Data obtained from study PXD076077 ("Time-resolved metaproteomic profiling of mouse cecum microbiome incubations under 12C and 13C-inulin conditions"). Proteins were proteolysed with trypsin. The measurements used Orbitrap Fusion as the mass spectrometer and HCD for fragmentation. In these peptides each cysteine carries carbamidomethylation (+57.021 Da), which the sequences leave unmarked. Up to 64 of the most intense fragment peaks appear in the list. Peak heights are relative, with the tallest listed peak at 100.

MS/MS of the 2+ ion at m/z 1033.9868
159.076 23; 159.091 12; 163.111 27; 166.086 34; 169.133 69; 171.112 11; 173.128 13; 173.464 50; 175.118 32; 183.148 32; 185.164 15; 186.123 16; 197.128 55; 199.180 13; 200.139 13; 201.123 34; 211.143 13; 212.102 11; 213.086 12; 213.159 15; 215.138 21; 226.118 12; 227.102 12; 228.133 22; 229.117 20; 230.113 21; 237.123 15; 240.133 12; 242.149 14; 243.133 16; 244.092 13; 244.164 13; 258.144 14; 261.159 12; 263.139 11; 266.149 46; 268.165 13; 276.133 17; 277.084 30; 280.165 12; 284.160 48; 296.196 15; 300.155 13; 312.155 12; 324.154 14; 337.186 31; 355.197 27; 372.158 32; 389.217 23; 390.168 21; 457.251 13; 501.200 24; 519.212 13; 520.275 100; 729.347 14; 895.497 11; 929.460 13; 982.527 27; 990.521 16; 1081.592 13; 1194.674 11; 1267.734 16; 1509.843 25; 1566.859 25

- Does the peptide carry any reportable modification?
  Yes, this peptide has oxidation on M3.

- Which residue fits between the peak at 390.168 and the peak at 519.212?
  It works out to 129.044, which fits glutamate (E) (residue mass 129.043).

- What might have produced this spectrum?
  #1 ELM[Oxidation]EPISIMDGDSLPVSAF 99%

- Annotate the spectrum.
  {"166.086": "y1", "215.138": "a2", "237.123": "y2", "240.133": "internal VSA-H2O", "243.133": "b2", "258.144": "internal VSA", "266.149": "internal PVS-H2O", "284.160": "internal PVS", "324.154": "y3", "355.197": "internal PVSA", "372.158": "b3-H2O", "390.168": "b3", "501.200": "b4-H2O", "519.212": "b4", "520.275": "y5", "729.347": "b6", "929.460": "b8"}

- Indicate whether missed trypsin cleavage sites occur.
  Zero.